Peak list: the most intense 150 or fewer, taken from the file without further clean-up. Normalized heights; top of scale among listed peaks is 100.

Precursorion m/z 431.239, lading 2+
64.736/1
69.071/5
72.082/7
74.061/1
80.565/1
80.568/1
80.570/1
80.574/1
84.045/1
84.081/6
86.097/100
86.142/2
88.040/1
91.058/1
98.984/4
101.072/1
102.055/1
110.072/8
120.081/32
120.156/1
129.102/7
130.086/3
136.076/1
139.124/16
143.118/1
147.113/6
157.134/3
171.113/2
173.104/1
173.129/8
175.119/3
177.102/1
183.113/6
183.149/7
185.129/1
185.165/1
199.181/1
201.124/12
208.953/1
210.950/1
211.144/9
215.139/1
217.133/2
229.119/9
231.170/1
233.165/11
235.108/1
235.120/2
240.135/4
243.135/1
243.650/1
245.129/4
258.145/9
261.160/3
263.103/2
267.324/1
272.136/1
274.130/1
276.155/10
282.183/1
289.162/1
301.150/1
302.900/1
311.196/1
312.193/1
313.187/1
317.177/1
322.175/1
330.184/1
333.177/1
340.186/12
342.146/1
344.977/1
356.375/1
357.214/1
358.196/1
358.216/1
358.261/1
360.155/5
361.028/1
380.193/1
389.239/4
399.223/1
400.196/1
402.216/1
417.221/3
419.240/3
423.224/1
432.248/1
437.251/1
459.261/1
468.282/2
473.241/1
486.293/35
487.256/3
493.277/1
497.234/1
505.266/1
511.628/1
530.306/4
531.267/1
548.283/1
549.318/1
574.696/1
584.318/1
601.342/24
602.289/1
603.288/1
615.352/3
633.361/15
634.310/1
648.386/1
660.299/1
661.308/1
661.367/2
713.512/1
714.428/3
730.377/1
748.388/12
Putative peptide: IDFPLEK
Confidence in the match: 99%
Next best: none found
Matched intensity: 66%
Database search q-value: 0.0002
Precursor neutral mass: 860.463 Da
Peak annotations:
- 84.045: immonium E-H2O
- 84.081: immonium K-NH3
- 86.097: immonium L/I
- 88.040: immonium D
- 102.055: immonium E
- 120.081: immonium F
- 129.102: y1-H2O
- 130.086: y1-NH3
- 147.113: y1
- 183.149: int PL-CO
- 201.124: a2
- 211.144: int PL
- 215.139: int LE-CO
- 217.133: int FP-CO
- 229.119: b2
- 235.108: int DF-CO
- 243.135: int LE
- 243.650: y4(2+)
- 245.129: int FP
- 258.145: y2-H2O
- 263.103: int DF
- 276.155: y2
- 322.175: int PLE-H2O
- 340.186: int PLE
- 360.155: int DFP
- 389.239: y3
- 468.282: y4-H2O
- 473.241: b4
- 486.293: y4
- 487.256: int FPLE
- 615.352: y5-H2O
- 633.361: y5
- 730.377: y6-H2O
- 748.388: y6

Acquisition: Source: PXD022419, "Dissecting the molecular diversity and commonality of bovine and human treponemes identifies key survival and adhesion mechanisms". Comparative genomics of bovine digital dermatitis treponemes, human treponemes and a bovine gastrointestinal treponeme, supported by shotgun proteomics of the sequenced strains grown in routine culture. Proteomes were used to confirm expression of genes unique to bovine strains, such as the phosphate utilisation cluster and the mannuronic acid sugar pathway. Digestion enzyme: trypsin. The mass spectrometer was Q Exactive.